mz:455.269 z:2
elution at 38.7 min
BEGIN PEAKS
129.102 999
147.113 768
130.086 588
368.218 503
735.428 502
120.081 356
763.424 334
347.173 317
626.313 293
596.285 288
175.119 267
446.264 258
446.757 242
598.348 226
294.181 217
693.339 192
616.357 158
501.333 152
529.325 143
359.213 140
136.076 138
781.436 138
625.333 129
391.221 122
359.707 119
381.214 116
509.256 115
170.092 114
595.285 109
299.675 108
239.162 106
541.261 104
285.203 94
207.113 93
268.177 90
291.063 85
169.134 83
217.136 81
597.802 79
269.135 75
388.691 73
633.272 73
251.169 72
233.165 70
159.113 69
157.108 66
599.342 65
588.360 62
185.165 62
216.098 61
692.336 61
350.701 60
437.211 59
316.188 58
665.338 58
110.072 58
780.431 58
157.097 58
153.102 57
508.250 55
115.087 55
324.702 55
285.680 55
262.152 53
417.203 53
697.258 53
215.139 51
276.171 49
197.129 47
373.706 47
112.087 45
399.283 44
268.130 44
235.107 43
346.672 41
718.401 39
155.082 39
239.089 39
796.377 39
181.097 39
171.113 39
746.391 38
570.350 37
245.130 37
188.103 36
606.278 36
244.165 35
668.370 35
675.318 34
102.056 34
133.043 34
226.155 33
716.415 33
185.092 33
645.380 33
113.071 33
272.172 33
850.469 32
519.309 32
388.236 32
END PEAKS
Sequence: KSFRPFK [0.70]
Neutral mass: 908.523 Da
Peak labels:
  112.087 imm. R-NH3
  120.081 imm. F
  129.102 y1-H2O+
  130.086 y1-NH3+
  147.113 y1+
  276.171 y2-H2O+
  294.181 y2+
  299.675 b5-H2O++
  373.706 b6-NH3++
  391.221 y6++
  446.264 precursor-H2O++
  446.757 precursor-NH3++
  519.309 b4+
  529.325 y4-H2O+
  588.360 a5+
  598.348 b5-H2O+
  616.357 b5+
  735.428 a6+
  763.424 b6+
  781.436 y6+
Another precursor seems to contribute: GGTPSAFDR (2+), giving y1+ 175.119, b3+ 216.098, y3+ 437.211, y4+ 508.250, y5+ 595.285, y6+ 692.336

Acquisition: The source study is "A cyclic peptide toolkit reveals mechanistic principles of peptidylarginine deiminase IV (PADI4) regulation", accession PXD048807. Species sampled: Mus musculus. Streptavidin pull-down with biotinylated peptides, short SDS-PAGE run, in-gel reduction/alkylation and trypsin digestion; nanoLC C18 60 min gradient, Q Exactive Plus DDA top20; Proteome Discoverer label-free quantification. Digestion protease: trypsin. The technique used to fragment the peptides was HCD.